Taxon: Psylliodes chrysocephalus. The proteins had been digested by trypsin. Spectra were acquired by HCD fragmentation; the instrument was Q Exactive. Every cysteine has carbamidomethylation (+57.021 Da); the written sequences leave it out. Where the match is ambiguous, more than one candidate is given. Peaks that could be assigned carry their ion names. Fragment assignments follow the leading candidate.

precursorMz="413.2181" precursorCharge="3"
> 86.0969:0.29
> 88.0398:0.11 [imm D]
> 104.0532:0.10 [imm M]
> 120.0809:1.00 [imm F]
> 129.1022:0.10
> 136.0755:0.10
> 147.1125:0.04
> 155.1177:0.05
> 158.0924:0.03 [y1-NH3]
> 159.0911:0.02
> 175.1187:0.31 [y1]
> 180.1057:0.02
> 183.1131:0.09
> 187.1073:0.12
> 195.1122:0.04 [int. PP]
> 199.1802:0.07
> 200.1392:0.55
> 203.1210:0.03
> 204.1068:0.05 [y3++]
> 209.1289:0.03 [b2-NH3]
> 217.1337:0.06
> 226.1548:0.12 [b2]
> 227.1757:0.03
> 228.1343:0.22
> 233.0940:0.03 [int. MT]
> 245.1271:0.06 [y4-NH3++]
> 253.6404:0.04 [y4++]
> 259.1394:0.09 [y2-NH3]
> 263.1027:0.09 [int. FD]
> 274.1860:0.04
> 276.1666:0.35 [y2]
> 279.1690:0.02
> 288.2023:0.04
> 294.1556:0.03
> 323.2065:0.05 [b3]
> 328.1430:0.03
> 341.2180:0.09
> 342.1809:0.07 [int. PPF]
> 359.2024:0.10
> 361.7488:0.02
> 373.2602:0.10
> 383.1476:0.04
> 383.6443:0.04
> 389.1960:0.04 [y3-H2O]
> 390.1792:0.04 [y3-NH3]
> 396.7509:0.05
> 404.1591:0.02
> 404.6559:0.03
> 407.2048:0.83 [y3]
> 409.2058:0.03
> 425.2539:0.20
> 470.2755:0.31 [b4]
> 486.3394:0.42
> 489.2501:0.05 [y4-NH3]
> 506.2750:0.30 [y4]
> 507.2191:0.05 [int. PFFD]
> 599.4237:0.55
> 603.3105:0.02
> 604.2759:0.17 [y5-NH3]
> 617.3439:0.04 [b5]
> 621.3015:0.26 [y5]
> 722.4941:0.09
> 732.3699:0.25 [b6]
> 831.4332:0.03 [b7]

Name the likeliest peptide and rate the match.
KPPFFDVMTR
Est. probability: 99%
Other candidates: n/a

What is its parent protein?
Cytoplasmic aconitate hydratase (PSYICH_LOCUS13773, A0A9P0DBD9), residues 650 to 659.

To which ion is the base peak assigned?
The ion imm F gives the peak at m/z 120.0809; it corresponds to the immonium ion of phenylalanine.

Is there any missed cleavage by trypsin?
Zero missed sites.

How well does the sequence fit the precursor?
The theoretical value, m/z 413.2181, yields a relative error of 0.0 ppm.